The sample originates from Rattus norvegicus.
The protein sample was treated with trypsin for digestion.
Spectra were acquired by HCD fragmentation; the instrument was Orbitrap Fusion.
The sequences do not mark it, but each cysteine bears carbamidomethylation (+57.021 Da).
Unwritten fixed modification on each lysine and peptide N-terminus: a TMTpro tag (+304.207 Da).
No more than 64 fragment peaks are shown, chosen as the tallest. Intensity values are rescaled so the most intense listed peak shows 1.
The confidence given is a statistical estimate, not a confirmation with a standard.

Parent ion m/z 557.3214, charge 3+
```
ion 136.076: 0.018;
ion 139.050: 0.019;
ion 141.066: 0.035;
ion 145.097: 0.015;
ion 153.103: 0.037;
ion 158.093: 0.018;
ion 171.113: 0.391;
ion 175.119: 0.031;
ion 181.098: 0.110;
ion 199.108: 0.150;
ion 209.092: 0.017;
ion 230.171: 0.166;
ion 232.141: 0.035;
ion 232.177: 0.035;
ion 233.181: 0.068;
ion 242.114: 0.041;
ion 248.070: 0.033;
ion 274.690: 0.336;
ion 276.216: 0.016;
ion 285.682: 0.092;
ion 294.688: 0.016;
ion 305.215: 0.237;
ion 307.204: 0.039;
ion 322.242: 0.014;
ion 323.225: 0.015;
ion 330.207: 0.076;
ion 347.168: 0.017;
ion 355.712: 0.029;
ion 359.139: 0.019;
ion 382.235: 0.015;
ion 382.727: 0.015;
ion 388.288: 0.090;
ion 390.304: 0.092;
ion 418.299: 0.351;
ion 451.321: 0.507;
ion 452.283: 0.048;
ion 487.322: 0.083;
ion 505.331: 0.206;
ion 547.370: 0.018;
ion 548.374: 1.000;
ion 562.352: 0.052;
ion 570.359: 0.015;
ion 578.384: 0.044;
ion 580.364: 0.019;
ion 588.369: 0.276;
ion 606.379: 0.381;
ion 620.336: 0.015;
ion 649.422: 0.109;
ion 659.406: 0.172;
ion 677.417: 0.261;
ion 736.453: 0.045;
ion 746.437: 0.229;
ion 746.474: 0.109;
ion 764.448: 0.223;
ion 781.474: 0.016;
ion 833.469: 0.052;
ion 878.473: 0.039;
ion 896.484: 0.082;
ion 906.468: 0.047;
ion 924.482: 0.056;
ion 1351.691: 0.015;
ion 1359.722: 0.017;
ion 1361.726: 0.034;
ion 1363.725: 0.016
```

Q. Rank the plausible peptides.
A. LSTASCPTPK (high, 99%)

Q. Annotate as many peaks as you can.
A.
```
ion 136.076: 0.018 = n/a;
ion 139.050: 0.019 = n/a;
ion 141.066: 0.035 = n/a;
ion 145.097: 0.015 = n/a;
ion 153.103: 0.037 = n/a;
ion 158.093: 0.018 = n/a;
ion 171.113: 0.391 = int. PT-CO;
ion 175.119: 0.031 = n/a;
ion 181.098: 0.110 = int. PT-H2O;
ion 199.108: 0.150 = int. PT;
ion 209.092: 0.017 = n/a;
ion 230.171: 0.166 = n/a;
ion 232.141: 0.035 = n/a;
ion 232.177: 0.035 = n/a;
ion 233.181: 0.068 = n/a;
ion 242.114: 0.041 = n/a;
ion 248.070: 0.033 = int. SC;
ion 274.690: 0.336 = y2^2+;
ion 276.216: 0.016 = n/a;
ion 285.682: 0.092 = n/a;
ion 294.688: 0.016 = n/a;
ion 305.215: 0.237 = tag ion;
ion 307.204: 0.039 = n/a;
ion 322.242: 0.014 = n/a;
ion 323.225: 0.015 = n/a;
ion 330.207: 0.076 = n/a;
ion 347.168: 0.017 = n/a;
ion 355.712: 0.029 = n/a;
ion 359.139: 0.019 = int. CPT;
ion 382.235: 0.015 = n/a;
ion 382.727: 0.015 = n/a;
ion 388.288: 0.090 = n/a;
ion 390.304: 0.092 = a1;
ion 418.299: 0.351 = b1;
ion 451.321: 0.507 = y1;
ion 452.283: 0.048 = n/a;
ion 487.322: 0.083 = b2-H2O;
ion 505.331: 0.206 = b2;
ion 547.370: 0.018 = n/a;
ion 548.374: 1.000 = y2;
ion 562.352: 0.052 = n/a;
ion 570.359: 0.015 = n/a;
ion 578.384: 0.044 = a3;
ion 580.364: 0.019 = n/a;
ion 588.369: 0.276 = b3-H2O;
ion 606.379: 0.381 = b3;
ion 620.336: 0.015 = n/a;
ion 649.422: 0.109 = y3;
ion 659.406: 0.172 = b4-H2O;
ion 677.417: 0.261 = b4;
ion 736.453: 0.045 = a5;
ion 746.437: 0.229 = b5-H2O;
ion 746.474: 0.109 = y4;
ion 764.448: 0.223 = b5;
ion 781.474: 0.016 = n/a;
ion 833.469: 0.052 = n/a;
ion 878.473: 0.039 = n/a;
ion 896.484: 0.082 = a6;
ion 906.468: 0.047 = b6-H2O;
ion 924.482: 0.056 = b6;
ion 1351.691: 0.015 = n/a;
ion 1359.722: 0.017 = n/a;
ion 1361.726: 0.034 = n/a;
ion 1363.725: 0.016 = n/a
```

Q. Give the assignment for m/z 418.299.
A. m/z 418.299 is labelled b1, which refers to the first residue (L), charge 1+.

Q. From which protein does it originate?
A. Gephyrin (Gphn, Q03555), residues 292 to 301.